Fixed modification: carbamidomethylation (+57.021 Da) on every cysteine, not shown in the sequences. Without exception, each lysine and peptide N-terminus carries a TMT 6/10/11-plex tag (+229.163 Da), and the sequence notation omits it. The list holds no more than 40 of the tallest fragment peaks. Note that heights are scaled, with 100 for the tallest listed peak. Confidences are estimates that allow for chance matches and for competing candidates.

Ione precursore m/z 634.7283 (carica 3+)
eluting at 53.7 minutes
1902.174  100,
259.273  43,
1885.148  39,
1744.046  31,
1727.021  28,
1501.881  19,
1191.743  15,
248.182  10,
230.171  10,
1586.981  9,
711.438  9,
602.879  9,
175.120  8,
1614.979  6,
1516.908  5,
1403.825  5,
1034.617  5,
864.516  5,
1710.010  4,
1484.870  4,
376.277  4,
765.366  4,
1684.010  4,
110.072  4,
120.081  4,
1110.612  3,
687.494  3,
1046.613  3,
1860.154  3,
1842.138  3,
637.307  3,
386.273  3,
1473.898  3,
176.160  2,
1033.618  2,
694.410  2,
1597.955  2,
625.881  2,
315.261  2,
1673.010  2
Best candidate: RIPDKGVGYGILR (99%)
Calculated mass: 1901.1616 Da; Explained intensity: 47%; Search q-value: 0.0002; Residues whose order the peaks leave open: P3-D4, K5-G10
What each peak is:
mz,ion
175.12,y1
230.17,intact tag
386.27,b1
694.41,b4-NH3
711.44,b4
1191.74,y9
1403.83,y11
1473.90,a10
1484.87,b10-NH3
1501.88,b10
1516.91,y12
1586.98,a11
1597.96,b11-NH3
1614.98,b11
1902.17,prec

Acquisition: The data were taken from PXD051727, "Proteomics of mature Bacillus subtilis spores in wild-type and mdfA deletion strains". The sample was sourced from Bacillus subtilis PY79. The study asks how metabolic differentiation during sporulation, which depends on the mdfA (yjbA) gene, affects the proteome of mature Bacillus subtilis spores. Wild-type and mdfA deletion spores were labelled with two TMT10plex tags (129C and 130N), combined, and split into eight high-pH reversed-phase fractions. Sample conditions: strain: PY79; material: mature spores; extract: high pH reversed-phase peptide fraction; fraction: 7. Protease for the digest: trypsin. Instrument for these spectra: Orbitrap Fusion.